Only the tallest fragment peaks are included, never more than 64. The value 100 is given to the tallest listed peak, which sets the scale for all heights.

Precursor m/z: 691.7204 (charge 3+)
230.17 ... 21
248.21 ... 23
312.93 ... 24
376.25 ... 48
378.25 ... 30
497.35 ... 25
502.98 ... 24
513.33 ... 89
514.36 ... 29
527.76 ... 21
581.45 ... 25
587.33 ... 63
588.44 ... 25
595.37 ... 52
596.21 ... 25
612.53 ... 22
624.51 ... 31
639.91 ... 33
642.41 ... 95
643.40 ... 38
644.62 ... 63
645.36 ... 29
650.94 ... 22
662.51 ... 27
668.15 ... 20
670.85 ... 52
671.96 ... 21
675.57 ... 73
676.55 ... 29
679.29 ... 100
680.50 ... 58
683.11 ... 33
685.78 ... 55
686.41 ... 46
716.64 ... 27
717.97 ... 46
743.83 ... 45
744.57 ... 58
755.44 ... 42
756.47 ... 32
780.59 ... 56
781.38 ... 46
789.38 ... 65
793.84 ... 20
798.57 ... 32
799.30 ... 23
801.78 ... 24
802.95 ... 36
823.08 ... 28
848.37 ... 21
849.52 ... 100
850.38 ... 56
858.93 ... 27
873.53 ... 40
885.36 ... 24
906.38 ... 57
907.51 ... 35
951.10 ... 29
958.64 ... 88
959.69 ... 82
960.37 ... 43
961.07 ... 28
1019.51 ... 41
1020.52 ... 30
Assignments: 849.52 = b13^2 or b5 | 642.41 = y3 | 513.33 = y2 | 587.33 = b3 | 906.38 = b6 | 685.78 = precursor-H2O^3 | 376.25 = y1 | 686.41 = b4 | 743.83 = y11^2 | 755.44 = y4 | 1019.51 = b7 | 643.40 = y3 13C | 907.51 = b6 13C | 1020.52 = b7 13C | 378.25 = y4^2 | 514.36 = y2 13C | 716.64 = b11^2 | 588.44 = b3 13C | 801.78 = y12^2 | 650.94 = b10-H2O^2 | 527.76 = y7^2
Proposed peptide: [TMT6plex]-IEDVYGLNGQIEHK[TMT6plex], firm
Mods: a TMT 6/10/11-plex tag on the N-terminus and a TMT 6/10/11-plex tag on K14
Molecular formula: C87[13C]8H151N21[15N]2O28
Calculated mass: 2072.1308 Da
Precursor mass error: +4.1 ppm
Taxon: Mus musculus
Measured neutral mass: 2072.139 Da

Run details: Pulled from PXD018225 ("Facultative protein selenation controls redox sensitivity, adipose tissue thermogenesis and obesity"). The sample comes from Mus musculus. The proteins were cleaved with trypsin. Instrument: LTQ Orbitrap Velos (fragmentation by CID). The fragment scans are low resolution (about ±0.5 m/z).